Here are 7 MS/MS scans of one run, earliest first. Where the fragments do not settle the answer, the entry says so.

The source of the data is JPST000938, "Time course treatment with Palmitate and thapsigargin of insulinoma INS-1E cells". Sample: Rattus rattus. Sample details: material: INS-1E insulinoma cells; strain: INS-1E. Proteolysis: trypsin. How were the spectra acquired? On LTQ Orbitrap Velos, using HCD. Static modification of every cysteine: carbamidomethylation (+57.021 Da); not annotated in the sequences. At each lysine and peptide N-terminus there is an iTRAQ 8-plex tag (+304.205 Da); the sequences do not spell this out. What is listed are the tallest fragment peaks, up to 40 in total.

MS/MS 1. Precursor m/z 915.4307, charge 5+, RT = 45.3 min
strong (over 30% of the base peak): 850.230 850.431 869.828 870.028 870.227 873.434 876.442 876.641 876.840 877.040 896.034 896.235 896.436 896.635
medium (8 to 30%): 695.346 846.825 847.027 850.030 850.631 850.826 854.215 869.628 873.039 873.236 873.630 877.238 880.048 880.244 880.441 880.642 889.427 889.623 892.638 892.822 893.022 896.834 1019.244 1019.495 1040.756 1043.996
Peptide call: no reliable match

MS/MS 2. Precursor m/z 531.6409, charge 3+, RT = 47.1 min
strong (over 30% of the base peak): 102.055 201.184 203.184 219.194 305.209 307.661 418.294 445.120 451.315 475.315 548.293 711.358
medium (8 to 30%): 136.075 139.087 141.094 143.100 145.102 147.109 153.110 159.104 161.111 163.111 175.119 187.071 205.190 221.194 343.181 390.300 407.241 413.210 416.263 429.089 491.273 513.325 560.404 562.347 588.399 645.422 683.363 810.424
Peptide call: not identified

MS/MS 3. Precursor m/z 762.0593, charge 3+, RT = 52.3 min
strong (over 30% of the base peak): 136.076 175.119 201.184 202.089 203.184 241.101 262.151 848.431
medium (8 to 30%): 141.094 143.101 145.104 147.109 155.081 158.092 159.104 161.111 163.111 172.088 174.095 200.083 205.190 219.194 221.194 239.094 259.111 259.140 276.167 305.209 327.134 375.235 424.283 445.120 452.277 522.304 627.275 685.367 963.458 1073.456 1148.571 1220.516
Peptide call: unassigned

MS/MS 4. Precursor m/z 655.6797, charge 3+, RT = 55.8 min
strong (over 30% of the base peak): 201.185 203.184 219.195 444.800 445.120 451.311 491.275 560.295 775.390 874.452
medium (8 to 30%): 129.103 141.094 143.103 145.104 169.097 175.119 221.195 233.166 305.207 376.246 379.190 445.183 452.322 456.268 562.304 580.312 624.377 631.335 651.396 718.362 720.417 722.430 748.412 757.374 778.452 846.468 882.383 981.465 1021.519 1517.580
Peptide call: none found

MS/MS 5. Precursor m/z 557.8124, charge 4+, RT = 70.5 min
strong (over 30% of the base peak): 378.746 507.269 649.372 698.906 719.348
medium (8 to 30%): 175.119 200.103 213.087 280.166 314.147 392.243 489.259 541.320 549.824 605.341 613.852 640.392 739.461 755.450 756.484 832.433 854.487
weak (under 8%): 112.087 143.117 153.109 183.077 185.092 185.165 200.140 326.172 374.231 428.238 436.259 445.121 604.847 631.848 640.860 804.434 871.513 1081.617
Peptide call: SDPDLVAQNIDVVLNRR
ID confidence: high, 99%
Competing matches: -
Modifications: only the fixed ones | Monoisotopic mass: 2227.2227 Da | Bonds covered: 10 of 16 | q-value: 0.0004
Labelled peaks: 112.087 -> imm. R-NH3 | 175.119 -> y1 | 185.092 -> internal DP-CO | 200.103 -> internal AQ | 213.087 -> internal DP | 314.147 -> internal AQN | 326.172 -> internal PDL | 378.746 -> y6++ | 392.243 -> b1 | 428.238 -> y3-NH3 | 436.259 -> y7++ | 489.259 -> b2-H2O | 507.269 -> b2 | 541.320 -> y4-NH3 | 549.824 -> y9++ | 604.847 -> y10-H2O++ | 605.341 -> y10-NH3++ | 613.852 -> y10++ | 640.392 -> y5-NH3 | 640.860 -> y11-NH3++ | 649.372 -> y11++ | 698.906 -> y12++ | 719.348 -> b4 | 739.461 -> y6-NH3 | 755.450 -> y13++ | 756.484 -> y6 | 804.434 -> a5 | 832.433 -> b5 | 854.487 -> y7-NH3 | 871.513 -> y7 | 1081.617 -> y9-NH3

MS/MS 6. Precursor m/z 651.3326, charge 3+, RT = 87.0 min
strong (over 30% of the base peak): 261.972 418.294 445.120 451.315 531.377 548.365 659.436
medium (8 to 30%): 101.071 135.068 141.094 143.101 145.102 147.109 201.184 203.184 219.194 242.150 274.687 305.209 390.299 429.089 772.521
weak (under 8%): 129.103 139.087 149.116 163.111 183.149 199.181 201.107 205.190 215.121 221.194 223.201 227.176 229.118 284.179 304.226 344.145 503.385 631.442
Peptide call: not identified

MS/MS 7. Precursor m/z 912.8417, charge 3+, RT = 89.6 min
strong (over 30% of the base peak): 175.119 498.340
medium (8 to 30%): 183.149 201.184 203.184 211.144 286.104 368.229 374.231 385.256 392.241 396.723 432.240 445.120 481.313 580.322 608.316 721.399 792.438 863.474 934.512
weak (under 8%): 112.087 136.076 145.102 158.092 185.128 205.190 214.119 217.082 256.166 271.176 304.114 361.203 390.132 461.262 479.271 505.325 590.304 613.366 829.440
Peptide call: SSELAAALLSVYLERSEDLPLR
ID confidence: high, 99%
Competing matches: -
Modifications: only the fixed ones | Monoisotopic mass: 2735.5012 Da | Bonds covered: 12 of 21 | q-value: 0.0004 | Source protein: Extended synaptotagmin-1 (Esyt1, Q9Z1X1)
Labelled peaks: 112.087 -> imm. R-NH3 | 136.076 -> imm. Y | 158.092 -> y1-NH3 | 175.119 -> y1 | 183.149 -> internal LP-CO | 185.128 -> internal LA | 211.144 -> internal LP | 214.119 -> internal AAA | 217.082 -> internal SE | 256.166 -> internal LAA | 271.176 -> y2-NH3 | 368.229 -> y3-NH3 | 385.256 -> y3 | 392.241 -> b1 | 461.262 -> b2-H2O | 479.271 -> b2 | 481.313 -> y4-NH3 | 498.340 -> y4 | 580.322 -> a3 | 590.304 -> b3-H2O | 608.316 -> b3 | 613.366 -> y5 | 721.399 -> b4 | 792.438 -> b5 | 829.440 -> y7 | 863.474 -> b6 | 934.512 -> b7